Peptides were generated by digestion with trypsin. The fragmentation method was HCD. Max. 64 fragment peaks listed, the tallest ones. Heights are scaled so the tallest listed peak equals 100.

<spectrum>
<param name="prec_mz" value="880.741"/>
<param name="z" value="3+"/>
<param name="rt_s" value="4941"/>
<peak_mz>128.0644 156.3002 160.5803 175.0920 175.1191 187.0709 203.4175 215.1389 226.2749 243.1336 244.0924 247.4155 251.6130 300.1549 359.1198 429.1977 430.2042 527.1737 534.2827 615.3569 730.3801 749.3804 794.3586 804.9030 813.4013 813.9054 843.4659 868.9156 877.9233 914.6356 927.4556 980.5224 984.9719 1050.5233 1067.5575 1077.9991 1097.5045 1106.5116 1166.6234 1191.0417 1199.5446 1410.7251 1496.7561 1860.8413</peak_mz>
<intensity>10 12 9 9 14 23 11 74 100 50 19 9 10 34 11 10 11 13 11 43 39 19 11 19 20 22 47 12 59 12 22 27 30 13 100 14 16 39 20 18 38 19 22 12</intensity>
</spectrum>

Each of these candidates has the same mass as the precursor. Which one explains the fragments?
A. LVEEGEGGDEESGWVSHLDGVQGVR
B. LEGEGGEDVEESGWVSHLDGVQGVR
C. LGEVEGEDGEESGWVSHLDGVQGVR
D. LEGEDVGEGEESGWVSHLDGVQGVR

It is B, LEGEGGEDVEESGWVSHLDGVQGVR. Matches (b and y ions) = 11 for A, 19 for B, 12 for C and 16 for D.

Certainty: 99%
Fragment ions: y1+ (175.1191) | internal EG (187.0709) | a2+ (215.1389) | b2+ (243.1336) | internal GEG (244.0924) | b3+ (300.1549) | internal GGED (359.1198) | b4+ (429.1977) | internal SGWV (430.2042) | y10++ (534.2827) | y6+ (615.3569) | y7+ (730.3801) | y15++ (813.4013) | y15++ isotope (813.9054) | y8+ (843.4659) | y16-H2O++ (868.9156) | y16++ (877.9233) | y17++ (927.4556) | y9+ (980.5224) | y18++ (984.9719) | y10-NH3+ (1050.5233) | y10+ (1067.5575) | y20++ (1077.9991) | y21-H2O++ (1097.5045) | y21++ (1106.5116) | y11+ (1166.6234) | y23-NH3++ (1191.0417) | y23++ (1199.5446) | y14+ (1496.7561)